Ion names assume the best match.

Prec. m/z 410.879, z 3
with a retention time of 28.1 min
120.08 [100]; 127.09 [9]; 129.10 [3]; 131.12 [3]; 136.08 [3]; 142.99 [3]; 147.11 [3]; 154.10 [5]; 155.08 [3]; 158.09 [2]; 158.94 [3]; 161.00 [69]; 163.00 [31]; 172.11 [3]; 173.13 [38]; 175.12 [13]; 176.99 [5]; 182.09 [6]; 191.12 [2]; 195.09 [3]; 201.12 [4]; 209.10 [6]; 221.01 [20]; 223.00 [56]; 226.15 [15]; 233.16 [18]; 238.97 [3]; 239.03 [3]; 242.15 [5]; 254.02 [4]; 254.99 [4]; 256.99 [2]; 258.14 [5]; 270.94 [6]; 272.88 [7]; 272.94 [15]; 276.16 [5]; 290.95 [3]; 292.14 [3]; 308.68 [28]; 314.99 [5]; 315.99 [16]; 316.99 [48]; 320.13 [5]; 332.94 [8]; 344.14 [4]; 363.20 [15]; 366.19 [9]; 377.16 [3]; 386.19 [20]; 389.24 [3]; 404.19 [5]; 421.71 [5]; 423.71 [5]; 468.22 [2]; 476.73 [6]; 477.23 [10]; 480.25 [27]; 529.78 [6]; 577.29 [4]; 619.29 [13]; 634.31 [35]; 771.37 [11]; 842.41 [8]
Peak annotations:
  175.12 y1
  363.20 y3
  577.29 y5
  634.31 y6
  771.37 y7
  386.19 y7(2+)
  842.41 y8
  421.71 y8(2+)
  158.09 y1-NH3
  477.23 y9-NH3(2+)
  476.73 b9-NH3(2+)
  233.16 a2
  120.08 imm F
Ranked matches:
1) FLQAHGVDTSR, confident
Modifications: none; Cleavages seen: 6 of 10; Protein match: ubiquitinyl hydrolase 1 (PTSG_09392, F2UMH7); Protein positions: 1266-1276; Order taken from the database: F1-Q3, V7-D8, T9-S10

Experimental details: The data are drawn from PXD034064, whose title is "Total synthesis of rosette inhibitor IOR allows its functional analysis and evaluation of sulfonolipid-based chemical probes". Proteins were proteolysed with trypsin.